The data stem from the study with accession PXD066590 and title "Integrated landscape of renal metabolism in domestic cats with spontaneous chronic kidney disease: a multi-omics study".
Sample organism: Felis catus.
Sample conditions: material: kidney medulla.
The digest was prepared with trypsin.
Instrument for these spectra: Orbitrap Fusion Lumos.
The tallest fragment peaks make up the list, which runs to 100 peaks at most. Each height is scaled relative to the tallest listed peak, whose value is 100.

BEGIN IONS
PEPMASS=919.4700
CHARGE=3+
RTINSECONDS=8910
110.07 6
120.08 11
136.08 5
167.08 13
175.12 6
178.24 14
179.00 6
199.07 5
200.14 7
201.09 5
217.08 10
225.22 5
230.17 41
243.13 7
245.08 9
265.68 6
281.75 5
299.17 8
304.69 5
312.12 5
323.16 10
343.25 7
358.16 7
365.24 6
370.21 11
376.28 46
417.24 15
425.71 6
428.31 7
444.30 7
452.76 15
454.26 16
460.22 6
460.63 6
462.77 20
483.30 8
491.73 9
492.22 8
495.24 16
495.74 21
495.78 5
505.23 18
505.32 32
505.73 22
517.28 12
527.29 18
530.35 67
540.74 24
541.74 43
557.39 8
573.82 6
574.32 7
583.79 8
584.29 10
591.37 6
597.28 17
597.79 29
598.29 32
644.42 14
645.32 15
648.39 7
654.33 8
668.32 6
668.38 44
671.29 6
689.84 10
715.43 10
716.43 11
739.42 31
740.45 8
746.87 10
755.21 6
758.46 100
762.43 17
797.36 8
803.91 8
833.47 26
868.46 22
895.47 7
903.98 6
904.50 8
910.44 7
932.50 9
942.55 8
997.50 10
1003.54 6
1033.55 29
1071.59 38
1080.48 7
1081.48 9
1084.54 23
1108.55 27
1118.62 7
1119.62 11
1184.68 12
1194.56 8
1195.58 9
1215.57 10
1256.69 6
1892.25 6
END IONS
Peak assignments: 376.28 = y(1) +K(tmt) | 505.32 = y(2) +E | 668.38 = y(3) +Y | 739.42 = y(4) +A | 370.21 = y(4) 2+ | 868.46 = y(5) +E | 997.50 = y(6) +E | 1084.54 = y(7) +S | 1215.57 = y(8) +M | 343.25 = b(1) +(tmt)-I | 444.30 = b(2) +T | 557.39 = b(3) +L | 644.42 = b(4) +S | 758.46 = b(5) +N | 942.55 = b(7) +PS | 1071.59 = b(8) +E | 1184.68 = b(9) +L | 740.45 = b(5)-H2O | 358.16 = internal ELD | 671.29 = internal PSELDE | 136.08 = Y immonium | 230.17 = whole tag
Peptide matches:
1) (tmt)-ITLSNPSELDELMSEEAYEK(tmt) (0.99)
Modified residues: a TMT 6/10/11-plex tag on the N-terminus and a TMT 6/10/11-plex tag on K20
Chemical formula: C114[13C]8H196N24[15N]2O43S
Monoisotopic mass: 2755.3879 Da
Precursor mass error: +0.1 ppm
Explained intensity: 34%
Bond coverage: 16 of 19
Taxon: Felis catus
Stretches of unproven order: P6-S7, D10-L12